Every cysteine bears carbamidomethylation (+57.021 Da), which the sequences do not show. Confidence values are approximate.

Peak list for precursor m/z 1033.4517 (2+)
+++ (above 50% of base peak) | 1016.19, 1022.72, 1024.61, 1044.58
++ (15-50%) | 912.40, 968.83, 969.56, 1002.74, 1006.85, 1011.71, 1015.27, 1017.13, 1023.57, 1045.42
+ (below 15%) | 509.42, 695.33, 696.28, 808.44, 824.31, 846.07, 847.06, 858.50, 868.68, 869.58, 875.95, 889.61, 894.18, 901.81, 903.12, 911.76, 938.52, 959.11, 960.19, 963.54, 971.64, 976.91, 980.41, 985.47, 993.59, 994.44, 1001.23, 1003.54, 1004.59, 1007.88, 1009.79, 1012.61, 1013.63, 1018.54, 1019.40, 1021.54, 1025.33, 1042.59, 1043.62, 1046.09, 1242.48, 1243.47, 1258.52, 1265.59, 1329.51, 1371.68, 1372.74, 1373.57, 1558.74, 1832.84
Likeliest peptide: ENSPSGTEGTFEIWSSTSK + a sodium ion in place of a proton (+21.982 Da) (site open) (strong, 90%)
Observed mass: 2064.889 Da
Fragment matches: {"509.42": "y5", "695.33": "y6", "808.44": "y7", "868.68": "y16 2+", "912.40": "y17 2+", "968.83": "y18 2+", "1024.61": "p-H2O 2+", "1025.33": "p-NH3 2+", "1258.52": "b12", "1371.68": "b13", "1372.74": "b13 M+1", "1832.84": "b17"}

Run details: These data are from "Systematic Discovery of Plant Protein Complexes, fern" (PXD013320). Sample: Ceratopteris richardii. Native protein complexes of fern (Ceratopteris richardii) frond extract were separated by size exclusion chromatography to profile co-fractionating proteins. Runs are consecutive fractions of a single separation, with no treatment comparison. The sample: run type: fraction series; material: frond extract; extract: native extract, size exclusion chromatography. Protein cleavage by trypsin. Mass spectrometer: Orbitrap Fusion. Fragment m/z values are accurate only to about 0.5.